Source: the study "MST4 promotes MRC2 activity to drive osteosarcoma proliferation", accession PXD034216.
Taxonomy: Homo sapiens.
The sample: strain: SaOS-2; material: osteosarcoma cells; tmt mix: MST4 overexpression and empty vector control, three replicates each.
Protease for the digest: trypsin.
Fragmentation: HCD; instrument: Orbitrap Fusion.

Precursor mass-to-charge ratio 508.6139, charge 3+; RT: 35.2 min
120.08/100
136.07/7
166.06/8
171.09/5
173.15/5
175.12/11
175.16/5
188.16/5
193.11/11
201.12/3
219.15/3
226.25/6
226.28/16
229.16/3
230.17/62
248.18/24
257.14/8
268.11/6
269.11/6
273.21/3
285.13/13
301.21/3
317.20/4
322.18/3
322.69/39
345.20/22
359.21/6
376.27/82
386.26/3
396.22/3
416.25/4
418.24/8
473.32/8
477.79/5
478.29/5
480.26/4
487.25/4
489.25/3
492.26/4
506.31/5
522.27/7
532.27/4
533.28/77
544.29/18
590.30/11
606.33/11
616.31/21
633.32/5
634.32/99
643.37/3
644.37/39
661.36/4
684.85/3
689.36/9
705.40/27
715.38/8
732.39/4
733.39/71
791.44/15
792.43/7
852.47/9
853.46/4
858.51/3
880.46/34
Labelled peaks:
120.08  imm(F)
201.12  internal TV
230.17  intact tag
257.14  internal FH-CO
269.11  internal HM
285.13  internal FH
317.20  b1
322.69  y3++
376.27  y1
396.22  y4++
418.24  b2
533.28  b3
606.33  a4
616.31  b4-H2O
634.32  b4
644.37  y3
705.40  a5
715.38  b5-H2O
733.39  b5
791.44  y4
880.46  b6
Candidate: (tmt)-STDTVFHMK(tmt) [high]
PTMs: a TMT 6/10/11-plex tag on the N-terminus and a TMT 6/10/11-plex tag on K9
Precursor mass error: -1.4 ppm
Share of listed intensity explained: 72%
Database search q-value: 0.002
Source protein: Ubiquitin domain-containing protein 2 (UBTD2, Q8WUN7)
Taxon: Homo sapiens
Neutral mass: 1522.820 Da
Residues the ladder does not order: H7-M8